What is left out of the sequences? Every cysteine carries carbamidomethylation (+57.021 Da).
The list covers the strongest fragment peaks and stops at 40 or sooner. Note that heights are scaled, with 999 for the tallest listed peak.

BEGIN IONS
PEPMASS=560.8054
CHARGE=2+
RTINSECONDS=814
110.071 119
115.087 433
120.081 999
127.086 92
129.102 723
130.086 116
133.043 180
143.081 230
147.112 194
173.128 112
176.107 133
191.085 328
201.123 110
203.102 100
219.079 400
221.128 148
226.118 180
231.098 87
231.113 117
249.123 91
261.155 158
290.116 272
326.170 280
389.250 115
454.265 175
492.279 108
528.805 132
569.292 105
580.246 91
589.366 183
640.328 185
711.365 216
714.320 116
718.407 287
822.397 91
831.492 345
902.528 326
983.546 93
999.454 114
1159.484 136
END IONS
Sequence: M[Oxidation]AALESLKGGK
Confidence: near certain, 99%
Mods: oxidation on M1 | Formula: C47H85N13O16S | Monoisotopic mass: 1119.5958 Da | Share of listed intensity explained: 45% | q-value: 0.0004 | Measured neutral mass: 1119.596 Da | Residues the ladder does not order: M1-A2, S6-L7
Ions assigned: y1 = 147.112 | y3 = 261.155 | y4 = 389.250 | y6 = 589.366 | y7 = 718.407 | y8 = 831.492 | y9 = 902.528 | b2 = 219.079 | b3 = 290.116 | y1-H2O = 129.102 | y1-NH3 = 130.086 | b3-CH4SO = 226.118 | a2 = 191.085 | precursor-CH4SO++ = 528.805

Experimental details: Organism(s): Homo sapiens. Sample details: material: right atrium biopsy; clinical group: mitral valve regurgitation; fraction: 11. Protease for the digest: trypsin. Instrument: Q Exactive, HCD.